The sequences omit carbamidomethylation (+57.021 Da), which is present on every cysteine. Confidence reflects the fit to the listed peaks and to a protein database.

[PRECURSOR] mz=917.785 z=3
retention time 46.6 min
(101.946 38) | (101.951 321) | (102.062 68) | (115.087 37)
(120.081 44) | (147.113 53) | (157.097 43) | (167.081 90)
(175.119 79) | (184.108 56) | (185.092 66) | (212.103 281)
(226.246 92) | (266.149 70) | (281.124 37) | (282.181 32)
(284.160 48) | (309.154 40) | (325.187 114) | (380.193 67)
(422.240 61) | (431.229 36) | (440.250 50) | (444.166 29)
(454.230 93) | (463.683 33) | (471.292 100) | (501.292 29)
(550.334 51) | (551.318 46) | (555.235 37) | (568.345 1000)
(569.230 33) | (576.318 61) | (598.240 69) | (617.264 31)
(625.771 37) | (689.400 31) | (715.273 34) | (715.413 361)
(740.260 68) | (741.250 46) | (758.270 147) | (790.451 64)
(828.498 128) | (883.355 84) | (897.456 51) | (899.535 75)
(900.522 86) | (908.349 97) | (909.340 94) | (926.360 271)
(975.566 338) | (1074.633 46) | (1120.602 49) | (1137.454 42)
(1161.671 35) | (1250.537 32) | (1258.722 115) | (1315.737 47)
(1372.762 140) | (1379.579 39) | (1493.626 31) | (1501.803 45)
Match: ECHK(+43.01)CPAPNLEGGPSVFIFPPNIK
Match confidence: 0.80
Could also be: (+43.01)-ECHKCPAPNLEGGPSVFIFPPNIK (confidence 0.10)
The doubt is over which residue is modified.
Observed mass: 2750.333 Da
Ions assigned (top candidate): 120.081: imm(F) | 147.113: y(1) | 157.097: internal PS-CO | 167.081: internal PS-H2O | 184.108: internal PN-CO | 185.092: internal PS | 212.103: internal PN | 266.149: internal PAP | 284.160: internal PSV | 309.154: internal PPN | 325.187: internal PNL | 380.193: internal PAPN | 422.240: internal PPNI | 431.229: internal PSVF | 454.230: internal PNLE | 463.683: b(7) 2+ | 471.292: y(4) | 551.318: y(5)-NH3 | 568.345: y(5) | 569.230: b(9) 2+ | 598.240: b(4) | 617.264: b(10)-NH3 2+ | 625.771: b(10) 2+ | 715.413: y(6) | 740.260: b(5)-H2O | 741.250: b(5)-NH3 | 758.270: b(5) | 828.498: y(7) | 908.349: b(7)-H2O | 909.340: b(7)-NH3 | 926.360: b(7) | 975.566: y(8) | 1074.633: y(9) | 1137.454: b(9) | 1161.671: y(10) | 1250.537: b(10) | 1258.722: y(11) | 1315.737: y(12) | 1372.762: y(13) | 1379.579: b(11) | 1493.626: b(13) | 1501.803: y(14)

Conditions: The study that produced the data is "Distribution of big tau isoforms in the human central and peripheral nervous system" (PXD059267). Biological source: Homo sapiens. Tissue homogenates; tau immunoprecipitated with antibody cocktail, reduced/alkylated, on-bead trypsin digestion, HLB desalting; nanoLC C18 (HSS T3) 55 min gradient on Orbitrap Exploris 480, positive mode DDA with HCD. Digestion: trypsin. Fragment spectra were generated by HCD and measured on Orbitrap Exploris 480.